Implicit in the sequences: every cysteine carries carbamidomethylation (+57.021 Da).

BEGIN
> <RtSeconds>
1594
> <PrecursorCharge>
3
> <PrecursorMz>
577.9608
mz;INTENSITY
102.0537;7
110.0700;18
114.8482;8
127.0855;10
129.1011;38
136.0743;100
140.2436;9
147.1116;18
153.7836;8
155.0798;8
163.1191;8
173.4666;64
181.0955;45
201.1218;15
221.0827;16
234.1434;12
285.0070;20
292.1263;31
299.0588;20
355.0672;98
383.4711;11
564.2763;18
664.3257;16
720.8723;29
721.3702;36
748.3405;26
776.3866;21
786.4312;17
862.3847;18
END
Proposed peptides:
* YQLSIHKNPNSSESK, probability 0.99
PTMs: none
Molecular formula: C74H118N22O26
Monoisotopic mass: 1730.8588 Da
Precursor error: +1.0 ppm
Intensity explained: 54%
Cleavages seen: 7 of 14
Neutral mass: 1730.861 Da
Stretches of unproven order: Y1-Q2, S4-I5, H6-K7, P9-E13
Ions assigned: 102.0537 immonium E, 110.0700 immonium H, 129.1011 y1-18, 136.0743 immonium Y, 147.1116 y1, 201.1218 internal LS, 234.1434 y2, 292.1263 b2, 564.2763 y10^2, 664.3257 y12^2, 720.8723 y13^2, 721.3702 y13^2 13C, 748.3405 y7, 776.3866 y14-17^2, 862.3847 y8

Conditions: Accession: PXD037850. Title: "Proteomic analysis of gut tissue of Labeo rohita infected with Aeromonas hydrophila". The sample originates from Labeo rohita. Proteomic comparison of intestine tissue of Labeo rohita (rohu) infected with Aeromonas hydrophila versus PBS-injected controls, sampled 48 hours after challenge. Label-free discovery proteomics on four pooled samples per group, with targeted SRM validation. Recorded for this sample: material: intestine tissue; treatment: vehicle (PBS injection); time: 48 hours post infection. enzyme=trypsin. Mass spectrometer: Orbitrap Fusion. Fragmentation method: HCD.